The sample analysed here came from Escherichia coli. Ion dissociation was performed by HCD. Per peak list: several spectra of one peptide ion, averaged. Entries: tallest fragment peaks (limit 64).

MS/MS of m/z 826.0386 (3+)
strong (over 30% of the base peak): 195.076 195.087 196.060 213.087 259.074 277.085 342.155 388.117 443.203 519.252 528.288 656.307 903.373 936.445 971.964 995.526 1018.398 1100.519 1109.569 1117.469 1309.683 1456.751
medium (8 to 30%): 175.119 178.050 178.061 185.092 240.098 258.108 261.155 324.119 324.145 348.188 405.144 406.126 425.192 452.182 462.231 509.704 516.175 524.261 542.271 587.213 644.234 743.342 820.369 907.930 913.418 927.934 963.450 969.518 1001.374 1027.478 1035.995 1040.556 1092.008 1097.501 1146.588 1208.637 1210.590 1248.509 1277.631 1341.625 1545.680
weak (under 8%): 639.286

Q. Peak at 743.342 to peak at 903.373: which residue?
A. The residue matching the gap of 160.031 is cysteine (C) with carbamidomethylation, residue mass 160.031.

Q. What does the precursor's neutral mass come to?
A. Taking the proton mass 1.00728 off the m/z and then multiplying by 3 gives 2475.094 Da.

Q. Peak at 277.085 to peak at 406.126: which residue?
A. The spacing of 129.041 matches glutamate (E), whose residue mass is 129.043.

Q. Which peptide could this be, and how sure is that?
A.
- EM(ox)EQAGLRPSLMVDC(cam)SHGNSNK 99%

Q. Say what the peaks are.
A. 261.155 (y2), 348.188 (y3), 462.231 (y4), 519.252 (y5), 656.307 (y6), 743.342 (y7), 903.373 (y8), 1018.398 (y9), 509.704 (y9 2+), 1117.469 (y10), 1248.509 (y11), 1545.680 (y14), 907.930 (y16 2+), 936.445 (y17 2+), 971.964 (y18 2+), 1035.995 (y19 2+), 1100.519 (y20 2+), 277.085 (b2), 406.126 (b3), 639.286 (y6-NH3), 1001.374 (y9-NH3), 927.934 (y17-NH3 2+), 963.450 (y18-NH3 2+), 1027.478 (y19-NH3 2+), 1092.008 (y20-NH3 2+), 213.087 (b2-CH4SO), 259.074 (b2-H2O), 388.117 (b3-H2O), 516.175 (b4-H2O), 587.213 (b5-H2O), 644.234 (b6-H2O), 913.418 (b8-H2O), 1097.501 (b10-H2O), 1210.590 (b11-H2O), 1341.625 (b12-H2O), 820.369 (precursor-NH3 3+), 185.092 (internal PS), 195.087 (internal HG), 240.098 (internal EQ-H2O), 258.108 (internal EQ), 405.144 (internal M(ox)EQ), 528.288 (internal PSLMV)

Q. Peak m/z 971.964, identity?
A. At m/z 971.964 the ion is y18 2+, which denotes the last 18 residues (AGLRPSLMVDCSHGNSNK), charge 2+.

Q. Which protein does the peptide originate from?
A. Phospho-2-dehydro-3-deoxyheptonate aldolase, Tyr-sensitive (aroF, P00888), residues 253 to 274.

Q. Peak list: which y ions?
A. y2, y3, y4, y5, y6, y7, y8, y9, y10, y11, y14, y16, y17, y18, y19 and y20.

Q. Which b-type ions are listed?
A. b2 and b3.